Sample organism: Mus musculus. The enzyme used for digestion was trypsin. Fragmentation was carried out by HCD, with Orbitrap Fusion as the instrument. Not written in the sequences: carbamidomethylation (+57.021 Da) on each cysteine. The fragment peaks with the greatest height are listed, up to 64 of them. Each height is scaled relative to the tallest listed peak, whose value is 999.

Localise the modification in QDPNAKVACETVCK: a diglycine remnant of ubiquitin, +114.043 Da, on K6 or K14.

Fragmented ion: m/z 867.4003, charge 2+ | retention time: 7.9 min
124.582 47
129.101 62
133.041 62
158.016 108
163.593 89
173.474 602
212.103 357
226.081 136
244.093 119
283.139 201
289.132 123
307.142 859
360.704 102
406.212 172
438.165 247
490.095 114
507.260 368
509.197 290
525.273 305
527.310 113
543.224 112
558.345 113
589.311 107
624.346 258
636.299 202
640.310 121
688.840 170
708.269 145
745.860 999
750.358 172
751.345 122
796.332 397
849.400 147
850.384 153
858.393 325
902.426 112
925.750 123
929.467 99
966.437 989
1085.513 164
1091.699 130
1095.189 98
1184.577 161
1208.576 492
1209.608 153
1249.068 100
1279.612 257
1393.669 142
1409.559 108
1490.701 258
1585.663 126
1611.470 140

The modification is placed on K6, which gives QDPNAK[GG]VACETVCK. The site that agrees with y2 at 307.142, y4 at 507.260 and y6 at 796.332 is K6 and not K14.

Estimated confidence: 99%
Ions assigned:
y2	307.142
y3	406.212
y4	507.260
y5	636.299
y6	796.332
y8	966.437
y9	1208.576
y10	1279.612
y10 2+	640.310
y12	1490.701
y12 2+	745.860
b2	244.093
y1-H2O	129.101
y2-H2O	289.132
b2-H2O	226.081
b4-NH3	438.165
b5-NH3	509.197
b6-H2O	750.358
prec-H2O 2+	858.393
int PN	212.103
int PNA	283.139
int PNAK[GG]V	624.346
imm C(cam)	133.041